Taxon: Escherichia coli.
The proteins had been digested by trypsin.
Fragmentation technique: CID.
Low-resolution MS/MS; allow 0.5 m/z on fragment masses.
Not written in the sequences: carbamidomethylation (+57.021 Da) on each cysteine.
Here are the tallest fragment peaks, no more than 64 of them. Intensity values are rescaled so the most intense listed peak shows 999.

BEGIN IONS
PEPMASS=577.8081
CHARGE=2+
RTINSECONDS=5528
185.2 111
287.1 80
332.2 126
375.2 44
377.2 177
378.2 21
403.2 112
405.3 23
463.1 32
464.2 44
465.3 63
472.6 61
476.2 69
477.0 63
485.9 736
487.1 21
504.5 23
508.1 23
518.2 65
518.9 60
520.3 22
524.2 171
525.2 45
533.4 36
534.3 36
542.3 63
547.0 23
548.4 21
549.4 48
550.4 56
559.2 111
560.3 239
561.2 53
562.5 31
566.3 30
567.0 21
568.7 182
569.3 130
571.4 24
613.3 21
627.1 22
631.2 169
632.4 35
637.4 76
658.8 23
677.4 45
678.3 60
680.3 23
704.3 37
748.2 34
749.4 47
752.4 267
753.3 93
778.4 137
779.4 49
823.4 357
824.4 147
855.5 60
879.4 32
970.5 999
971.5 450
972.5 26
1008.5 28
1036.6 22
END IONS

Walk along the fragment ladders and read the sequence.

The precursor has m/z 577.8081 and charge 2+, which gives a neutral mass of 1153.602 Da.

y ions read from the C-terminal end; the starting point is water plus a proton (19.018):
y ion 377.2: +358.2 = a gap that this step does not resolve
y ion 524.2: +147.0 = F
y ion 637.4: +113.2 = L/I
y ion 752.4: +115.0 = D
y ion 823.4: +71.0 = A
y ion 970.5: +147.1 = F
Taking the last y ion from MH+ leaves 184.1 = a gap, perhaps A + L/I, or P + S

b series from the N-terminal end, starting value H+ (1.007):
b2 185.2: +184.2 = a gap, perhaps A + L/I, or P + S
b3 332.2: +147.0 = F
b4 403.2: +71.0 = A
b5 518.2: +115.0 = D
b6 631.2: +113.0 = L/I
b7 778.4: +147.2 = F
b8 879.4: +101.0 = T
b9 1008.5: +129.1 = E
Mass difference, last b ion to MH+ minus H2O: 128.1 = K/Q

The steps fix <184.2>FADLFTE(K/Q), where a mass stands for residues that they leave open. L = Leu or Ile.

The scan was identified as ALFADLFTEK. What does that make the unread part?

184.2 Da is AL, whose residues add up to 184.121.
Calculated mass 1153.602 Da; observed 1153.602 Da.

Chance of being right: 99%
Peak assignments:
ion	m/z
b2+	185.2
b3+	332.2
a4+	375.2
y3+	377.2
y3+ iso1	378.2
b4+	403.2
y8++	485.9
b5+	518.2
y4+	524.2
y4+ iso1	525.2
y9++	542.3
precursor-H2O++	568.7
b6-H2O+	613.3
b6+	631.2
b6+ iso1	632.4
y5+	637.4
y6+	752.4
y6+ iso1	753.3
b7+	778.4
b7+ iso1	779.4
y7+	823.4
y7+ iso1	824.4
b8+	879.4
y8+	970.5
y8+ iso1	971.5
b9+	1008.5